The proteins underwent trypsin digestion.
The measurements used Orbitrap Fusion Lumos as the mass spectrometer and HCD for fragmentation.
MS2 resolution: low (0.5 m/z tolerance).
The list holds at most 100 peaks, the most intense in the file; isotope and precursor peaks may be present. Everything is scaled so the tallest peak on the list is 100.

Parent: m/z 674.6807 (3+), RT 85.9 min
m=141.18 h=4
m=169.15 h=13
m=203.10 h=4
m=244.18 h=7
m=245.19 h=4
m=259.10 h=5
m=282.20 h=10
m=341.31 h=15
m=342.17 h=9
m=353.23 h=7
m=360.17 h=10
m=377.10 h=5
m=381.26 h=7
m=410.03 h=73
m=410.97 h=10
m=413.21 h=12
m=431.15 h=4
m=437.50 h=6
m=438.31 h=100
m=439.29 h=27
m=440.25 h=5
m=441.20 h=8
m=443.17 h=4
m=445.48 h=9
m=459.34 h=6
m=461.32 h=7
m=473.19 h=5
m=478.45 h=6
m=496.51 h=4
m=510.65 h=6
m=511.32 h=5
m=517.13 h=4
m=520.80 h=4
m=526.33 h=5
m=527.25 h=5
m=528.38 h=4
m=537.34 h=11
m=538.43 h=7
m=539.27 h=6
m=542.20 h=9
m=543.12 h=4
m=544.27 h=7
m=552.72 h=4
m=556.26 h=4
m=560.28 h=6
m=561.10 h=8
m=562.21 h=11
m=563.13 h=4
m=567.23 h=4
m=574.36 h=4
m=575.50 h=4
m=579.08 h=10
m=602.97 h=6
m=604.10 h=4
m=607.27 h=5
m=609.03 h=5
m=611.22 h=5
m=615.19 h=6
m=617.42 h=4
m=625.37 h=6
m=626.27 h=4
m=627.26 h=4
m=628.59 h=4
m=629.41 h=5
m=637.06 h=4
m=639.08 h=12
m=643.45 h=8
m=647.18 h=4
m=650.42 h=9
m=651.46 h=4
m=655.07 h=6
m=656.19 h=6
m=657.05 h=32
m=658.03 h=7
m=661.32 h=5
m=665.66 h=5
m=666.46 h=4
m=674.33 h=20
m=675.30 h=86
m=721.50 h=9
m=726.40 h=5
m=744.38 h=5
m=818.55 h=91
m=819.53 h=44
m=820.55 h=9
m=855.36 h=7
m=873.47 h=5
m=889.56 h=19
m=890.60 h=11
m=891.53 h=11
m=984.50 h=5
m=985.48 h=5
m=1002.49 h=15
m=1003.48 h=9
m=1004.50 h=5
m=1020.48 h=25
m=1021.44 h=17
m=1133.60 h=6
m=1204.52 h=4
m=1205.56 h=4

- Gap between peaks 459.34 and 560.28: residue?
  A difference of 100.94 is observed; it matches threonine (T), residue mass 101.05.

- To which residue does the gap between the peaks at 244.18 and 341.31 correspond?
  They sit 97.13 apart, and that matches proline (P) (residue mass 97.05).

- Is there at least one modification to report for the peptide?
  None to report.

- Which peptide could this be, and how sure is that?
  EDDVTTTEELAPALVPPPK, probability 99%

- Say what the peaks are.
  244.18,y2
341.31,y3
438.31,y4
537.34,y5
650.42,y6
721.50,y7
818.55,y8
410.03,y8(2+)
445.48,y9(2+)
360.17,b3
459.34,b4
560.28,b5
661.32,b6
891.53,b8
1020.48,b9
1133.60,b10
1204.52,b11
441.20,b4-H2O
542.20,b5-H2O
744.38,b7-H2O
889.56,y9 or y17(2+)
1002.49,b9-H2O or y10
439.29,y4 isotope
543.12,b5-H2O isotope
819.53,y8 isotope
1021.44,b9 isotope
1205.56,b11 isotope

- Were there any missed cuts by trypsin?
  None.

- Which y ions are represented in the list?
  y2, y3, y4, y5, y6, y7, y8 and y9.